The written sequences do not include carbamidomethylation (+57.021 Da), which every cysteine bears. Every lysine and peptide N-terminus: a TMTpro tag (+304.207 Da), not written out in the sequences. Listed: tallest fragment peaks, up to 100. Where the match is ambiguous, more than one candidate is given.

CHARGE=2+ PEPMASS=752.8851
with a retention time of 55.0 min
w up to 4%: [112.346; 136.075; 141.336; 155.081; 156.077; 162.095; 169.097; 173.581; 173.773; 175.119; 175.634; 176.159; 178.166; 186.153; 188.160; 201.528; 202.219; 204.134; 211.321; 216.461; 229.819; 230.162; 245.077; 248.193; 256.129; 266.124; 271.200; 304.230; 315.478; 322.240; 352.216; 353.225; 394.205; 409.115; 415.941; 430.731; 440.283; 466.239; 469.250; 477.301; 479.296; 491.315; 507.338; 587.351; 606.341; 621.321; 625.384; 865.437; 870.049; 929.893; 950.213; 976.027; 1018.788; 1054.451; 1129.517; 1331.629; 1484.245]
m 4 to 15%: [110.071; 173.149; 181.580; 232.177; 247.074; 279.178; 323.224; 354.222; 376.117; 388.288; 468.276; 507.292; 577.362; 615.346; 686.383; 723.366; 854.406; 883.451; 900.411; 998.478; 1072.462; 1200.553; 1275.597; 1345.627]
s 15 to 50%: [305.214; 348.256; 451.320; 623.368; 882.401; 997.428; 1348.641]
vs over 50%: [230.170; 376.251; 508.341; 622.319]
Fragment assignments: {"int. DE": 245.077, "int. MD": 247.074, "intact tag": 305.214, "a1": 348.256, "int. MDE": 376.117, "b1": 376.251, "y1": 451.320, "a2": 479.296, "y2-17": 491.315, "b2": 507.292, "y2": 508.341, "y3-17": 606.341, "b3": 622.319, "y3": 623.368, "a5": 854.406, "y5-18": 865.437, "b5": 882.401, "y5": 883.451, "b6": 997.428, "y6": 998.478, "b7": 1054.451, "y7": 1129.517}
Top candidate: AMDEMN[+0.9840]GK
Probability correct: 0.99
Other contenders: none in contention
Mods: deamidation on N6 | Elemental formula: C50[13C]14H107N11[15N]4O21S2 | Precursor mass error: -0.1 ppm | Matched intensity: 57% | Backbone bonds with an ion: 6 of 7 | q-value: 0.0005 | Protein match: Heterogeneous nuclear ribonucleoprotein Q (Hnrnpr, Q8VHM5) | Precursor neutral mass: 1503.756 Da | Stretches of unproven order: E4-M5

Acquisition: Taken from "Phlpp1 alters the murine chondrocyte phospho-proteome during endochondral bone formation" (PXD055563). The sample derives from Mus musculus. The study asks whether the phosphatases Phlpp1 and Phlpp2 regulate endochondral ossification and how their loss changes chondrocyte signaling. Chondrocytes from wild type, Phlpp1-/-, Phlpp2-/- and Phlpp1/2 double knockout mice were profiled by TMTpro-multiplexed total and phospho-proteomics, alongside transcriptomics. Cleavage enzyme: trypsin. The instrument used was Orbitrap Fusion Lumos.